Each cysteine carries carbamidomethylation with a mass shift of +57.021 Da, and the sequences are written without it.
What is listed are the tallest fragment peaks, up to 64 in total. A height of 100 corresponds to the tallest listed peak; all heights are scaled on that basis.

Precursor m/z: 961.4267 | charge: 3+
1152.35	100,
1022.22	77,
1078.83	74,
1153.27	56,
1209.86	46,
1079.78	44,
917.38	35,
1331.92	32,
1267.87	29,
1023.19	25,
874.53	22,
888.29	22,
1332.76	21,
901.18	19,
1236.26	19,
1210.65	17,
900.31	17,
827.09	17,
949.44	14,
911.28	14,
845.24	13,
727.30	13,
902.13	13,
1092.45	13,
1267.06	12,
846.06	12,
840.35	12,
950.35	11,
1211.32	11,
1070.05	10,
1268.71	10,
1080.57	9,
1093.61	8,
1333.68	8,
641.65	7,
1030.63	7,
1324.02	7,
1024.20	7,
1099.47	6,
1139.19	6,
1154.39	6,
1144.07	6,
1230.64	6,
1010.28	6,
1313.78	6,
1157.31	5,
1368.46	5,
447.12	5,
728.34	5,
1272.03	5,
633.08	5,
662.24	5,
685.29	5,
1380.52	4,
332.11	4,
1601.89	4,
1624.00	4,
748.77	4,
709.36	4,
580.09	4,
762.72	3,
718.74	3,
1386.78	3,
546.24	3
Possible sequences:
1. PGHLQEGFGCVVTNRFDQLFDDESD	90%
Calculated mass: 2881.2613 Da
Explained intensity: 52%
Cleavages seen: 11 of 24
Observed mass: 2881.258 Da
Cleavage: one end was not made by the enzyme
Residues the ladder does not order: P1-E6, G7-V12, T13-N14, F16-Q18
Marked peaks:
447.12 → y4-H2O
580.09 → y5
641.65 → b12^2
662.24 → b6
709.36 → y6-H2O
727.30 → y6
728.34 → y6 M+1
748.77 → b14^2
827.09 → b15^2
840.35 → y7
845.24 → b22^3
888.29 → b23^3
900.31 → y15^2 or b16^2
917.38 → b24^3
949.44 → b17-NH3^2 or b17-H2O^2
1022.22 → b18^2
1078.83 → b19^2
1152.35 → b20^2
1209.86 → b21^2
1267.06 → b22^2
1331.92 → b23^2
1368.46 → y11-H2O
1386.78 → y11

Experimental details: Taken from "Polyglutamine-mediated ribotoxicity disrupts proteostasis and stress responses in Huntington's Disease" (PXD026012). Organisms in this study: Homo sapiens and Mus musculus. Experimental condition: method: CID, ion trap MS/MS peak list (MaxQuant). Cleavage enzyme: trypsin. Fragment masses are of low resolution, good to about 0.5 m/z.